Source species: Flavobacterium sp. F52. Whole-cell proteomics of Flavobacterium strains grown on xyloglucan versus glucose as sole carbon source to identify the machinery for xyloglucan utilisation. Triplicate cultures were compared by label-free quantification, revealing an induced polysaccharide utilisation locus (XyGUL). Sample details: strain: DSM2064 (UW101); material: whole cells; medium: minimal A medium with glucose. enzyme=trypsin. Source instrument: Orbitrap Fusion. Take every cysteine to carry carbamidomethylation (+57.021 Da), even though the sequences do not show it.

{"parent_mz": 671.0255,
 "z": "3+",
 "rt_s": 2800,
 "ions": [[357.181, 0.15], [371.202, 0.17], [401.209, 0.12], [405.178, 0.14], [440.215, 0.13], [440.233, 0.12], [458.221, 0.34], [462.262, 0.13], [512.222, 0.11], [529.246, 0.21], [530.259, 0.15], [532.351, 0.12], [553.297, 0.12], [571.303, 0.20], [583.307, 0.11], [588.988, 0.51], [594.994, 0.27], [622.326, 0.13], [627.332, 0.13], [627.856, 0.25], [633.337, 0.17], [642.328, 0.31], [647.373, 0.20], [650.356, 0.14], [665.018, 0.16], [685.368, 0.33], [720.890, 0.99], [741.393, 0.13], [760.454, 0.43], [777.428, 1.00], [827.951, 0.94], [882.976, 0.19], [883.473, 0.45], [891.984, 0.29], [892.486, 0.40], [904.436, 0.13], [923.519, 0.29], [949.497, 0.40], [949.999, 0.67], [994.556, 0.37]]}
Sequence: LDQTIADFLAYLDKTVGK, secure
PTMs: none
Elemental formula: C92H147N21O29
Mass error: -6.3 ppm
Cleavages seen: 13 of 17
Order taken from the database: K14-K18
Assigned peaks: y5 532.35 | y6 647.37 | y7 760.45 | y8 923.52 | y8++ 462.26 | y9 994.56 | y11++ 627.86 | y12++ 685.37 | y13++ 720.89 | y14++ 777.43 | y15++ 827.95 | y16++ 891.98 | y16+++ 594.99 | y17++ 949.50 | y17+++ 633.34 | b3 357.18 | b4 458.22 | b5 571.30 | b8 904.44 | y16-H2O++ 882.98 | y16-NH3++ 883.47 | b4-H2O 440.22 | b5-H2O 553.30 | precursor-H2O+++ 665.02 | y16++ 13C 892.49 | y17++ 13C 950.00